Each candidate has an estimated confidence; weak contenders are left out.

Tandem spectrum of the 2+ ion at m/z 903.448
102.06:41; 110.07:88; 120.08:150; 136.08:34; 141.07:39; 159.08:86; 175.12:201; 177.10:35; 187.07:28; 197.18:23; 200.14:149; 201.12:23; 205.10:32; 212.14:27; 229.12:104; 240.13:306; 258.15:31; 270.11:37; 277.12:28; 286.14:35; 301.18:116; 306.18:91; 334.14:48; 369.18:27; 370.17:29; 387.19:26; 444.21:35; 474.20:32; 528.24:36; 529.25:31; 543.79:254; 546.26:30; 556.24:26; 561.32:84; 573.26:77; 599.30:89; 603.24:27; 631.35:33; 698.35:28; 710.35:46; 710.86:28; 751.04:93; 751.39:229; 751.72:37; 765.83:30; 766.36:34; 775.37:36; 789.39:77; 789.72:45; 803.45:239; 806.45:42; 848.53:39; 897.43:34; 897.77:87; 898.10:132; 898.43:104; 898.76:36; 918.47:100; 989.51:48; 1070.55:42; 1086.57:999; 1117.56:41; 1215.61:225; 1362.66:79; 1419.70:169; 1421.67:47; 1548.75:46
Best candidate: GTVEGFEPADNKC[Carbamidomethyl]LLR (0.99)
Molecular formula: C77H124N22O26S; Bonds covered: 11 of 15; Protein's organism: Homo sapiens; Observed mass: 1804.881 Da; Residues whose order the peaks leave open: G1-T2, N11-K12, C13-L15
Fragment matches:
175.12,y1
561.32,y4
803.45,y6
918.47,y7
989.51,y8
1086.57,y9
543.79,y9++
1215.61,y10
1362.66,y11
1419.70,y12
710.35,y12++
1548.75,y13
159.08,b2
258.15,b3
387.19,b4
444.21,b5
599.30,y10-H2O++
766.36,y13-NH3++
141.07,b2-H2O
240.13,b3-H2O
369.18,b4-H2O
573.26,b6-H2O
177.10,int(GF-CO)
187.07,int(EG)
201.12,int(TV)
205.10,int(GF)
229.12,int(VE)
277.12,int(FE)
286.14,int(VEG)
334.14,int(EGF)
102.06,immonium E
120.08,immonium F

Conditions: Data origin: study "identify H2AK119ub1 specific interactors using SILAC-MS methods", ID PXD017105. This one is from Homo sapiens. SILAC-labelled 293T nuclear extract; pull-down with biotinylated H2A or H2AK119ub1 mononucleosomes on streptavidin beads; light and heavy eluates combined, in-gel digested; nano-LC-MS/MS on Easy nLC 1000 with Q Exactive. Recorded for this sample: strain: HEK293T; material: nuclear extract pull-down; extract: mononucleosome pull-down, in-gel digest; bait: H2AK119ub1 mononucleosome and unmodified H2A mononucleosome mixed. Digested with trypsin. Data were collected with HCD fragmentation on Q Exactive.